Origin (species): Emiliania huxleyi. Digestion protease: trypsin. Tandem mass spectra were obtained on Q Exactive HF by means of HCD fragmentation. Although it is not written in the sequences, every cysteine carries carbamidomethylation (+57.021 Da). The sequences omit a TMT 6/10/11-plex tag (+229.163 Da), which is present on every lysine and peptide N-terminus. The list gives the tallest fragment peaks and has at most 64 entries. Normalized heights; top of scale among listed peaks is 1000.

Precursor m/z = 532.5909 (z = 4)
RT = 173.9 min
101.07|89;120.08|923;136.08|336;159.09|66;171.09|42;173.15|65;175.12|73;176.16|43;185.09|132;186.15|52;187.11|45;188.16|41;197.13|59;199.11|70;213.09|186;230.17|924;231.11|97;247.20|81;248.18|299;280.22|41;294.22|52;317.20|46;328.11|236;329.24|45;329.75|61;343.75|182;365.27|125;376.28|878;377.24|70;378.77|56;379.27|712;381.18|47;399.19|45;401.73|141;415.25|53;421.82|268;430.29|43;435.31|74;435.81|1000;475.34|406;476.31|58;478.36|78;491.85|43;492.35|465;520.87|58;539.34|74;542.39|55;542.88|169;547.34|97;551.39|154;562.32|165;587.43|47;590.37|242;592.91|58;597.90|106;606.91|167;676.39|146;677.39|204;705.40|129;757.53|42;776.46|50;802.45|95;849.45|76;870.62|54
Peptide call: KVALLTQIPDDVK [secure]
Calculated monoisotopic mass: 2126.3283 Da | Backbone bonds with an ion: 12 of 12 | Observed mass: 2126.334 Da | Order not fixed by the main ion series: none
Matched peaks: y(1) +K (376.28), y(2) +V (475.34), y(3) +D (590.37), y(4) +D (705.40), y(5) +P (802.45), y(5)^2+ (401.73), b(1) +K (587.43), b(1)^2+ (294.22), b(2)^2+ +V (343.75), b(3) +A (757.53), b(3)^2+ (379.27), b(4) +L (870.62), b(4)^2+ (435.81), b(5)^2+ +L (492.35), b(6)^2+ +T (542.88), b(7)^2+ +Q (606.91), y(10)-NH3^2+ (677.39), b(7)-H2O^2+ (597.90), int PD-CO (185.09), int PD (213.09), int PDD (328.11), imm Q (101.07), cleaved tag (230.17)